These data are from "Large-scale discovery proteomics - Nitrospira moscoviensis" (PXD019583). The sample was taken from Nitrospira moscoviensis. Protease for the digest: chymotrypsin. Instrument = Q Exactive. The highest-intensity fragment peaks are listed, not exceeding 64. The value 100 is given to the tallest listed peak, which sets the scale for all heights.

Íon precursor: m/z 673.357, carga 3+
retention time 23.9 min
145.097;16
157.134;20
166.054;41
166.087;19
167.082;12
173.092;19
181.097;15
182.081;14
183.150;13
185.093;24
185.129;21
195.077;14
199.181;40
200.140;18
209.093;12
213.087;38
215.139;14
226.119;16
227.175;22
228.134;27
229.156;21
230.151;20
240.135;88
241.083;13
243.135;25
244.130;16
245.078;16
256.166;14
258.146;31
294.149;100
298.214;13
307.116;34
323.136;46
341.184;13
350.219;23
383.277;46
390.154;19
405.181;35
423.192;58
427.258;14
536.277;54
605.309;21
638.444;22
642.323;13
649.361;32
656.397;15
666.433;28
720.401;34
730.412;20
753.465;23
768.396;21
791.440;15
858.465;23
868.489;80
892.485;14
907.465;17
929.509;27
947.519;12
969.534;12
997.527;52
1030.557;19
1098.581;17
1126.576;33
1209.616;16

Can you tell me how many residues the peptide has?
Residue count: 18.

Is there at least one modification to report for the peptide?
Yes, it carries oxidation on M18.

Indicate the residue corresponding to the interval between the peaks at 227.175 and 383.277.
The separation is 156.102, consistent with arginine (R) at residue mass 156.101.

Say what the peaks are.
166.054 (y1); 294.149 (y2); 423.192 (y3); 536.277 (y4); 649.361 (y5); 720.401 (y6); 791.440 (y7); 892.485 (y8); 227.175 (b2); 383.277 (b3); 666.433 (b6); 753.465 (b7); 868.489 (b8); 997.527 (b9); 1126.576 (b10); 230.151 (y2-CH4SO); 405.181 (y3-H2O); 656.397 (y6-CH4SO); 1209.616 (b11-H2O); 605.309 (b11-H2O^2); 199.181 (a2); 969.534 (a9); 1098.581 (a10); 145.097 (TA-CO internal); 157.134 (AL-CO internal); 167.082 (PS-H2O internal); 173.092 (TA internal); 185.093 (PS internal); 185.129 (AL internal); 215.139 (IE-CO internal); 226.119 (TAA-H2O internal); 240.135 (EK-H2O internal); 243.135 (IE internal); 244.130 (TAA internal); 245.078 (DE internal); 256.166 (AAL internal); 258.146 (EK internal); 298.214 (ALI internal); 427.258 (ALIE internal)

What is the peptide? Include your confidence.
IIRPSVSDEETAALIEKM(+15.99)
Match confidence: 99%
Close rivals: none in contention

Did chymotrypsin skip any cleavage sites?
Missed after L14; count 1.

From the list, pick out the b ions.
b2, b3, b6, b7, b8, b9 and b10.

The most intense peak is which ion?
It is y2 at m/z 294.149: the last 2 residues (KM), charge 1+.

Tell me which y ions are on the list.
y1, y2, y3, y4, y5, y6, y7 and y8.